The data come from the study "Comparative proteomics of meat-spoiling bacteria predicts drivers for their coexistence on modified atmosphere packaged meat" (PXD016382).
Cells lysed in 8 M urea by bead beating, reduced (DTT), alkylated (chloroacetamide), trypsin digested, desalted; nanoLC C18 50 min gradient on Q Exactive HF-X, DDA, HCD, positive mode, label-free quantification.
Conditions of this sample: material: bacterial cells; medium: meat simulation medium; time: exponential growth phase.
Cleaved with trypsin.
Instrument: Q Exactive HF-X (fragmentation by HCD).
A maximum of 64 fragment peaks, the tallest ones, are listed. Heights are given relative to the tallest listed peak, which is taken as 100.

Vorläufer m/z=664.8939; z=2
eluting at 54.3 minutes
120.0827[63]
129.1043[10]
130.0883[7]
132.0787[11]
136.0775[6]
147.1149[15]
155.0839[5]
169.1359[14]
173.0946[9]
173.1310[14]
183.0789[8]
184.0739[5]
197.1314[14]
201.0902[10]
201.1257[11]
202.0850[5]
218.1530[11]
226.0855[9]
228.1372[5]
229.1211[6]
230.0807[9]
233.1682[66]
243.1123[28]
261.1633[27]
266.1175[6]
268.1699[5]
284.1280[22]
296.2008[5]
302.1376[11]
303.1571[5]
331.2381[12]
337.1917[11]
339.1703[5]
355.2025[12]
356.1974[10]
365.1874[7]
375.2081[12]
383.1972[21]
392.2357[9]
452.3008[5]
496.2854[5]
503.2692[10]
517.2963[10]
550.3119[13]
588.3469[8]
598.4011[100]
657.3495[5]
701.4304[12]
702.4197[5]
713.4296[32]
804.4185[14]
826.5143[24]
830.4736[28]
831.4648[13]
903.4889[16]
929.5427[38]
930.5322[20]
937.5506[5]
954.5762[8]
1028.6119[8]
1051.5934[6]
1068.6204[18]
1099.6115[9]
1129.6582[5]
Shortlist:
1) FLNQIDPGLLAK (99%)
Modified residues: none
Formula: C62H101N15O17
Theoretical neutral mass: 1327.7500 Da
Mass error: +17.5 ppm
Bonds covered: 8 of 11
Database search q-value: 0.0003
Identified fragments:
120.0827: imm. F
129.1043: y1-H2O
130.0883: y1-NH3
147.1149: y1
155.0839: int(PG)
201.1257: y2-NH3
218.1530: y2
228.1372: int(LN)
229.1211: int(ID)
233.1682: a2
243.1123: int(NQ)
261.1633: b2
268.1699: int(PGL)
331.2381: y3
356.1974: int(LNQ)
375.2081: b3
383.1972: int(IDPG)
503.2692: b4
598.4011: y6
713.4296: y7
826.5143: y8
937.5506: y9-NH3
954.5762: y9
1051.5934: y10-NH3
1068.6204: y10
Probable co-eluting peptide: EATVVELNDLVK/2 at m/z 665.38, with b2 201.0902, b3 302.1376, y5 588.3469, y6 701.4304, y7 830.4736, y8 929.5427, y9 1028.6119, y10 1129.6582